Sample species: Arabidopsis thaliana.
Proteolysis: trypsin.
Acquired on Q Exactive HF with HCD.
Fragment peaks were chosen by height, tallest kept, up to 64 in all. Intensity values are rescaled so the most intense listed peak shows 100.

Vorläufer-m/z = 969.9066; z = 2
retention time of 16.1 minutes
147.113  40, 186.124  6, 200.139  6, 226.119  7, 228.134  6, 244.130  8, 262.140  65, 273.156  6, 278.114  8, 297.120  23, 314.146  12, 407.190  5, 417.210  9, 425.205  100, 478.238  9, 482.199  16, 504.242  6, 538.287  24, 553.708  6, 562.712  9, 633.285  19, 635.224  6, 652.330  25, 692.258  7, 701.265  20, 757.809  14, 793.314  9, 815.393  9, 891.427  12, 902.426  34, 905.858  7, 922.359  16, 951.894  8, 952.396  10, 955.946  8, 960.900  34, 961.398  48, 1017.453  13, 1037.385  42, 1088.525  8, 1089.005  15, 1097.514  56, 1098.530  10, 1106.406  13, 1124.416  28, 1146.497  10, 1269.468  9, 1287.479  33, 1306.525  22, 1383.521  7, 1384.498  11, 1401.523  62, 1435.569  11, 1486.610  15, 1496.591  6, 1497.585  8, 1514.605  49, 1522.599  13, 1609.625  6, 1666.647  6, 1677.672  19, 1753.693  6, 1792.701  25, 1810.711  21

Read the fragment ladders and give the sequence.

Precursor neutral mass is 1937.799 Da (m/z 969.9066, charge state 2+).

y series | from C-terminus | start H2O + H+ (19.018):
y1 147.113: +128.095 = K
y2 262.140: +115.027 = D
y3 425.205: +163.065 = Y
y4 538.287: +113.082 = L/I
y5 652.330: +114.043 = N
y6 815.393: +163.063 = Y
y7 902.426: +87.033 = S
y8 1017.453: +115.027 = D
y9 1146.497: +129.044 = E
y10 1306.525: +160.028 = C(+57.02)
y11 1435.569: +129.044 = E
y12 1522.599: +87.030 = S
y13 1609.625: +87.026 = S
y14 1666.647: +57.022 = G
y15 1753.693: +87.046 = S
y16 1810.711: +57.018 = G
End of the y ladder to MH+: 128.09 = K

Beginning at a proton (1.007), read the b ions from the N-terminus:
b2 186.124: +185.117 = maybe G + K; order not shown
b3 273.156: +87.032 = S
b5 417.210: +144.054 = maybe G + S; order not shown
b6 504.242: +87.032 = S
b7 633.285: +129.043 = E
b8 793.314: +160.029 = C(+57.02)
b9 922.359: +129.045 = E
b10 1037.385: +115.026 = D
b11 1124.416: +87.031 = S
b12 1287.479: +163.063 = Y
b13 1401.523: +114.044 = N
b14 1514.605: +113.082 = L/I
b15 1677.672: +163.067 = Y
b16 1792.701: +115.029 = D
Last b ion to MH+ minus water: 128.09 = K

So the match is KGSGSSEC[Carbamidomethyl]EDSYNIYDK, and its mass works out to 1937.795 Da. Note that the steps do not separate L from I.

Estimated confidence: 99%
What each peak is: 425.205 = y3; 262.140 = y2; 1401.523 = b13; 1514.605 = b14; 961.398 = p-NH3(2+); 1037.385 = b10; 147.113 = y1; 960.900 = p-H2O(2+); 902.426 = y7; 1287.479 = b12; 1124.416 = b11; 652.330 = y5; 1792.701 = b16; 538.287 = y4; 1306.525 = y10; 1810.711 = y16; 701.265 = b13(2+); 633.285 = b7; 1677.672 = b15; 922.359 = b9; 1486.610 = a14; 757.809 = b14(2+); 1017.453 = y8; 1522.599 = y12; 1106.406 = b11-H2O; 1384.498 = b13-NH3; 1435.569 = y11; 1146.497 = y9; 815.393 = y6; 793.314 = b8; 562.712 = b11(2+); 1269.468 = b12-H2O; 417.210 = b5; 1497.585 = b14-NH3; 244.130 = y2-H2O; 278.114 = YN internal; 1383.521 = b13-H2O; 905.858 = y16(2+); 692.258 = b13-H2O(2+); 553.708 = b11-H2O(2+); 186.124 = b2; 1753.693 = y15; 1609.625 = y13; 1666.647 = y14; 504.242 = b6; 273.156 = b3; 228.134 = NI internal; 200.139 = NI-CO internal; 1496.591 = b14-H2O; 407.190 = y3-H2O